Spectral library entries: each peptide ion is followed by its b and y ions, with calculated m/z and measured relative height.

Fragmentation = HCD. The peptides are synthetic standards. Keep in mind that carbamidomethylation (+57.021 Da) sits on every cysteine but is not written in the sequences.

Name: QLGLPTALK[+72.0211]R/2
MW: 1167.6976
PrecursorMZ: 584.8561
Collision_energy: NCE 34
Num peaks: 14
175.119 75 y1
242.150 126 b2
299.171 145 b3
375.235 23 y2
379.232 112 y6^2+
412.255 16 b4
435.774 3 y7^2+
488.319 28 y3
559.356 68 y4
660.404 79 y5
757.457 999 y6
870.541 42 y7
927.562 391 y8
1040.646 29 y9

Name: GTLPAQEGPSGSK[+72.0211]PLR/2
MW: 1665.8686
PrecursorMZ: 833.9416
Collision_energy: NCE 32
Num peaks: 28
159.076 21 b2
175.119 210 y1
272.160 59 b3
369.213 58 b4
385.256 341 y3
440.250 32 b5
457.259 46 y8^2+
485.769 60 y9^2+
550.291 52 y10^2+
568.309 19 b6
585.372 58 y4
614.320 95 y11^2+
649.839 19 y12^2+
672.404 42 y5
690.344 54 b14^2+
697.352 54 b7
698.365 948 y13^2+
729.425 107 y6
754.907 291 y14^2+
805.431 7 y15^2+
913.510 536 y8
970.532 999 y9
1099.574 459 y10
1227.633 166 y11
1298.670 146 y12
1379.680 11 b14
1395.723 391 y13
1492.764 9 b15

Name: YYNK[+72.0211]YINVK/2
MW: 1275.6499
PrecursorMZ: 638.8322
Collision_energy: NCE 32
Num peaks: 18
147.113 388 y1
246.181 187 y2
327.134 357 b2
360.224 624 y3
418.747 26 y6^2+
441.177 96 b3
459.224 36 b6^2+
473.308 457 y4
475.769 74 y7^2+
557.301 68 y8^2+
636.372 670 y5
641.293 192 b4
836.488 308 y6
917.440 30 b6
950.531 999 y7
1031.483 12 b7
1113.594 209 y8
1130.552 6 b8

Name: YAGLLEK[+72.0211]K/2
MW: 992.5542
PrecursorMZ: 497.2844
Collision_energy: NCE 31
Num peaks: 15
147.113 113 y1
235.108 608 b2
292.129 331 b3
295.181 2 y4^2+
347.229 476 y2
351.723 4 y5^2+
380.234 7 y6^2+
405.213 47 b4
476.271 212 y3
518.297 8 b5
589.356 416 y4
647.340 7 b6
702.440 105 y5
759.461 999 y6
830.498 401 y7

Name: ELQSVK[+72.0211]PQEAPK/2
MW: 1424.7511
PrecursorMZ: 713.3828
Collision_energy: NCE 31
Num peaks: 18
147.113 388 y1
243.134 336 b2
244.166 499 y2
315.203 132 y3
371.193 119 b3
427.735 7 b7^2+
444.245 75 y4
458.225 100 b4
484.774 34 y8^2+
556.285 59 b9^2+
557.293 108 b5
572.304 12 y5
640.330 35 b11^2+
669.357 999 y6
869.473 426 y7
968.541 91 y8
1055.573 33 y9
1183.632 17 y10

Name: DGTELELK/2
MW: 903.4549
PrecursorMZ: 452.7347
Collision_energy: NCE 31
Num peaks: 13
147.113 999 y1
173.056 382 b2
260.197 912 y2
274.103 226 b3
366.711 88 y6^2+
389.239 364 y3
403.146 15 b4
502.324 918 y4
631.366 982 y5
645.273 32 b6
732.414 292 y6
758.357 11 b7
789.435 106 y7

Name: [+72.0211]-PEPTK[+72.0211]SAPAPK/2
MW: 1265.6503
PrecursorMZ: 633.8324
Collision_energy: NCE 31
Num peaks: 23
147.113 70 y1
170.081 879 b1
242.150 5 y5^2+
244.166 479 y2
299.124 124 b2
315.203 36 y3
385.724 16 y7^2+
396.177 13 b3
412.255 300 y4
436.248 74 y8^2+
483.293 109 y5
484.774 999 y9^2+
497.224 12 b4
549.295 10 y10^2+
570.325 265 y6
770.441 175 y7
784.372 7 b6
855.409 2 b7
871.488 140 y8
952.462 1 b8
968.541 556 y9
1023.499 1 b9
1097.584 73 y10

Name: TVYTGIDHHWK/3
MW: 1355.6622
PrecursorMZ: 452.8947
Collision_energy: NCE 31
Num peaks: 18
147.113 165 y1
201.123 999 b2
304.159 8 y4^2+
333.192 65 y2
361.672 11 y5^2+
418.214 6 y6^2+
444.217 121 b8^2+
446.725 96 y7^2+
470.251 23 y3
497.249 149 y8^2+
522.256 4 b5
578.780 168 y9^2+
607.310 55 y4
628.315 14 y10^2+
722.337 48 y5
835.421 6 y6
892.442 111 y7
993.490 54 y8

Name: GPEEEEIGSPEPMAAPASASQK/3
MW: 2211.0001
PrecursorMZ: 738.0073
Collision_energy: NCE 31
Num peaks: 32
138.089 30 y2^2+
147.113 218 y1
155.081 205 b2
275.171 35 y2
284.124 145 b3
344.685 309 y7^2+
362.203 56 y3
380.203 70 y8^2+
413.167 124 b4
433.241 30 y4
481.242 56 y10^2+
520.273 121 y5
529.769 404 y11^2+
591.310 232 y6
642.816 51 y13^2+
671.252 140 b6
686.332 5 y14^2+
688.362 999 y7
759.400 397 y8
771.385 34 y16^2+
784.336 191 b7
830.437 485 y9
841.357 19 b8
928.389 168 b9
961.477 148 y10
964.949 19 y19^2+
1029.470 11 y20^2+
1058.530 292 y11
1154.485 311 b11
1382.578 33 b13
1453.615 22 b14
1524.652 5 b15

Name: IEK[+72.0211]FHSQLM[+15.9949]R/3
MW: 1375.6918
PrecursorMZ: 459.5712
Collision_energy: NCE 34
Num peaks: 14
175.119 999 y1
243.134 174 b2
322.154 70 y2
394.198 360 y6^2+
435.238 86 y3
443.250 34 b3
467.732 200 y7^2+
563.297 163 y4
567.790 290 y8^2+
632.311 247 y9^2+
650.329 644 y5
787.388 315 y6
934.456 205 y7
942.468 37 b7

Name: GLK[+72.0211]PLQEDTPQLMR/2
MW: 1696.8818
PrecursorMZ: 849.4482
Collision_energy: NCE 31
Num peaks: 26
171.113 298 b2
175.119 507 y1
306.159 114 y2
371.229 795 b3
419.243 99 y3
468.282 88 b4
477.251 4 b8^2+
495.240 53 y8^2+
547.302 45 y4
559.269 18 y9^2+
576.301 10 b10^2+
581.366 78 b5
644.355 293 y5
664.337 256 y11^2+
709.424 8 b6
745.403 431 y6
762.392 4 b13^2+
764.395 184 y12^2+
838.467 5 b7
860.429 196 y7
989.472 296 y8
1117.531 162 y9
1230.615 48 y10
1279.653 7 b11
1327.667 999 y11
1527.784 39 y12